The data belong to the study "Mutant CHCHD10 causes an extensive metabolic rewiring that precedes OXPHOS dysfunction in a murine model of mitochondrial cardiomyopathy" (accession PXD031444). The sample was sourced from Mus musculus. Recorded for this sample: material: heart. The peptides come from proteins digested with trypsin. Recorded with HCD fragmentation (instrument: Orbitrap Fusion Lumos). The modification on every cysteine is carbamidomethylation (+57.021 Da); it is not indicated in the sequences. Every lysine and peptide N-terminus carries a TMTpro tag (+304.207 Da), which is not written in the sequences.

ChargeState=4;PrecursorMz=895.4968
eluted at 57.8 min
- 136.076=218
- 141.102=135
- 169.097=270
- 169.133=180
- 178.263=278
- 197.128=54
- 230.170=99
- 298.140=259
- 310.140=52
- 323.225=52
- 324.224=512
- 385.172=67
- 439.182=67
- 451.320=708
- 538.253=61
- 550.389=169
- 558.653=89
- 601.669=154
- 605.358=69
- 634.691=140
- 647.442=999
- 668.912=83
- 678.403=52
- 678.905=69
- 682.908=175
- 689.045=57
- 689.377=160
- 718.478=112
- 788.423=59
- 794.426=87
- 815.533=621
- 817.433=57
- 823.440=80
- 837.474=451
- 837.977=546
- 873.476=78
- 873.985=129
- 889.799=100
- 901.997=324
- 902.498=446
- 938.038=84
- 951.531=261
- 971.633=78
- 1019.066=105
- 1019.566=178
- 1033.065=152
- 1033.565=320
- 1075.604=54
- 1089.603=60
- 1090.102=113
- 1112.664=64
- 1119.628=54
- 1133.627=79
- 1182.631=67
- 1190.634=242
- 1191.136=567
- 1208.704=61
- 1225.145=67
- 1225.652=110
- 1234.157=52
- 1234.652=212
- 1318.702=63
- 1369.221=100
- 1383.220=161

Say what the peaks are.
Imm-Y = 136.076; int. PA-28 = 141.102; int. PA = 169.097; int. PV-28 = 169.133; int. PV = 197.128; int. PAE = 298.140; int. PPD = 310.140; y3(2+) = 324.224; int. SPAE = 385.172; int. PPDE = 439.182; y1 = 451.320; int. PPDEV = 538.253; y2 = 550.389; b14(3+) = 558.653; b15(3+) = 601.669; b16(3+) = 634.691; y3 = 647.442; b11(2+) = 682.908; b17(3+) = 689.045; y4 = 718.478; y5 = 815.533; b14(2+) = 837.474; b14(2+) M+1 = 837.977; b15(2+) = 901.997; b15(2+) M+1 = 902.498; b16(2+) = 951.531; b17(2+) = 1033.065; b17(2+) M+1 = 1033.565; b18(2+) = 1089.603; b18(2+) M+1 = 1090.102; y8 = 1112.664; b20(2+) = 1190.634; b20(2+) M+1 = 1191.136; b21-18(2+) = 1225.145; b21-18(2+) M+1 = 1225.652; b21(2+) = 1234.157; y24(2+) = 1369.221

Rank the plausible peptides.
RGPARPSLPGAPPDEVYLSDSPAEPAPVK (prob. 0.99)

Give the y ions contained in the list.
y1, y2, y3, y4, y5, y8 and y24.

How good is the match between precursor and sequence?
The theoretical m/z is 895.4920, which gives an error of +5.3 ppm.

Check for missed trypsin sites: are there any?
1, after R1.

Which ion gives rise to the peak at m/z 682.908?
That peak, m/z 682.908, is b11(2+): the first 11 residues (RGPARPSLPGA), charge 2+.